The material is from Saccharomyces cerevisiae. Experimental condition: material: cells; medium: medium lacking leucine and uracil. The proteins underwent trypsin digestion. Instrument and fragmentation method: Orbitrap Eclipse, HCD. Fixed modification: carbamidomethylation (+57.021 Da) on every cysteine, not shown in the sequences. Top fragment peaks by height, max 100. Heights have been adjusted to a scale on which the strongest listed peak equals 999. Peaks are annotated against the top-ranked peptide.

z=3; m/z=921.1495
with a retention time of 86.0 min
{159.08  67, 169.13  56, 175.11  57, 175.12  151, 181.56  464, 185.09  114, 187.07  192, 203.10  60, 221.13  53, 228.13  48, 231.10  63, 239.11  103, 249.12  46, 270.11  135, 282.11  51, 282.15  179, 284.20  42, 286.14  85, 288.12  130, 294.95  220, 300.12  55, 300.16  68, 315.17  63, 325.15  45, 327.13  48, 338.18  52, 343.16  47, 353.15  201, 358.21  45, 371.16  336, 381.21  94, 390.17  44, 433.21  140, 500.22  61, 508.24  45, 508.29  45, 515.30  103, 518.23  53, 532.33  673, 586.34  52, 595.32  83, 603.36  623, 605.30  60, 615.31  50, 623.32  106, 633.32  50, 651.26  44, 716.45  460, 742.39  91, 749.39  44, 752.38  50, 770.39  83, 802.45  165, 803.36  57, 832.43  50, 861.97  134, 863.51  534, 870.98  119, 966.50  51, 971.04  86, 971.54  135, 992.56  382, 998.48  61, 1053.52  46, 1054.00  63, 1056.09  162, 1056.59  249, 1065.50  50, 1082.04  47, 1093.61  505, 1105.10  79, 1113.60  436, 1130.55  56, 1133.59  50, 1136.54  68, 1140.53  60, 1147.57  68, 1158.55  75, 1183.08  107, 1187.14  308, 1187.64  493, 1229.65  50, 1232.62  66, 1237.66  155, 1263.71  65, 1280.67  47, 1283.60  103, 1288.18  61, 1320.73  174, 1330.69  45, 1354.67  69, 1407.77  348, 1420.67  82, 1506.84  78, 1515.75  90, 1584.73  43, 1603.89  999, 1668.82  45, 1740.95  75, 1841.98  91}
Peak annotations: 159.08 is a2+, 175.11 is int TT-CO, 175.12 is y1+, 185.09 is int TT-H2O, 187.07 is b2+, 203.10 is int TT, 221.13 is int TF-CO, 228.13 is int GK[Acetyl], 231.10 is int TE, 239.11 is int TH, 249.12 is int TF, 270.11 is b3-H2O+, 286.14 is int DK[Acetyl], 288.12 is b3+, 315.17 is int SGK[Acetyl], 338.18 is int VTH, 358.21 is int PFI, 371.16 is b4-H2O+, 433.21 is int FDK[Acetyl], 508.29 is int K[Acetyl]VTH, 515.30 is y4-NH3+, 518.23 is b5-H2O+, 532.33 is y4+, 586.34 is y5-NH3+, 603.36 is y5+, 651.26 is b6+, 716.45 is y6+, 802.45 is y14++, 803.36 is b7-H2O+, 861.97 is y15-H2O++, 863.51 is y7+, 870.98 is y15++, 971.04 is y17++, 971.54 is y17++ isotope, 992.56 is y8+, 1056.09 is y18++, 1056.59 is y18++ isotope, 1093.61 is y9+, 1105.10 is y19-NH3++, 1113.60 is y19++, 1130.55 is a10+, 1140.53 is b10-H2O+, 1158.55 is b10+, 1187.14 is y20++, 1187.64 is y20++ isotope, 1237.66 is y21++, 1263.71 is y10+, 1288.18 is y22++, 1320.73 is y11+, 1354.67 is b12+, 1407.77 is y12+, 1506.84 is y13+, 1603.89 is y14+, 1668.82 is b15+, 1740.95 is y15+, 1841.98 is y16+
First choice: ADTTFDK[Acetyl]VTHPVSGK[Acetyl]TEFLAPFIR (90%)
Monoisotopic mass: 2760.4123 Da; Explained intensity: 74%; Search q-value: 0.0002; Source protein: GPI ethanolamine phosphate transferase 1 (MCD4, P36051); Stretches of unproven order: A1-D2, P21-I23